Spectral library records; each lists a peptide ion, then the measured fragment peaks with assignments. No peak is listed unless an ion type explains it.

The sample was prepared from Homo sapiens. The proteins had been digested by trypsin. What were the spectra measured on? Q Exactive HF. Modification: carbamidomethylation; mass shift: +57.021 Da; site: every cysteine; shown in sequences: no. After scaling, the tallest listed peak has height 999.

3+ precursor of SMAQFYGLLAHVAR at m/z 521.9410
120.081 362 (imm F)
136.075 492 (imm Y)
175.119 147 (y1)
191.084 980 (a2)
200.103 562 (int AQ)
219.079 495 (b2)
246.157 125 (y2)
345.223 140 (y3)
368.161 108 (int FYG)
482.280 408 (y4)
500.288 183 (y9^2+)
553.320 600 (y5)
573.826 142 (y10^2+)
666.404 614 (y6)
779.487 135 (y7)
836.509 999 (y8)
999.568 349 (y9)
1146.626 523 (y10)
Match confidence: 99%

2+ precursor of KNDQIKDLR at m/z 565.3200
175.120 277 (y1)
226.120 46 (b2-NH3)
288.204 999 (y2)
531.322 65 (y4)
772.463 84 (y6)
842.436 53 (b7)
1001.533 90 (y8)
Match confidence: 99%